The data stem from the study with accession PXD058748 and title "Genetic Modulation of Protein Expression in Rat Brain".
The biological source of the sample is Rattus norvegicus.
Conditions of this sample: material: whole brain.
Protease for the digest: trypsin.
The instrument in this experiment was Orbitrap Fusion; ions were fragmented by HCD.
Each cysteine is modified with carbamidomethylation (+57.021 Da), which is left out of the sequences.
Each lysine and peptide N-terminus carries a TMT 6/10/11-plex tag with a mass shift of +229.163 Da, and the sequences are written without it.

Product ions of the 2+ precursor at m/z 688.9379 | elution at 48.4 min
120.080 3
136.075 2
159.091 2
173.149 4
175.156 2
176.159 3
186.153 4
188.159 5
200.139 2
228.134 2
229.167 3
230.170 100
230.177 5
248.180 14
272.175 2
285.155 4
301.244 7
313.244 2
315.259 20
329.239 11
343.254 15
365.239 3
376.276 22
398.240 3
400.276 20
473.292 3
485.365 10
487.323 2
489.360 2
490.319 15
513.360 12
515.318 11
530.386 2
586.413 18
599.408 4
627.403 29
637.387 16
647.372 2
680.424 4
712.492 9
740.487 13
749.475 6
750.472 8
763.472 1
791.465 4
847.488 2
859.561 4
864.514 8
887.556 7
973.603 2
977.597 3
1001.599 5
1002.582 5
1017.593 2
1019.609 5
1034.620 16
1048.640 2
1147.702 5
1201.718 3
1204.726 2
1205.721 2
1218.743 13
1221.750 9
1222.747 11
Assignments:
y1 +K 376.276
y2 +N 490.319
y3 +F 637.387
y4 +L 750.472
y5 +N 864.514
y6 +L 977.597
y7 +G 1034.620
b1 +I 343.254
b2 +G 400.276
b3 +L 513.360
b4 +N 627.403
b5 +L 740.487
b6 +F 887.556
b7 +N 1001.599
y2-NH3 473.292
y5-NH3 847.488
y7-NH3 1017.593
a1 315.259
a3 485.365
a4 599.408
a5 712.492
a6 859.561
a7 973.603
precursor-NH3++ 680.424
int(LN-CO) 200.139
int(LN) 228.134
int(GLN) 285.155
int(GLNL) 398.240
Imm-F 120.080
intact tag 230.170
Rank 1: IGLNLFNK (99%)
Modified residues: only the fixed ones
Chemical formula: C59[13C]8H111N13[15N]2O15
Mass error: +1.4 ppm
Intensity explained: 67%
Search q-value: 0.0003
Observed mass: 1375.861 Da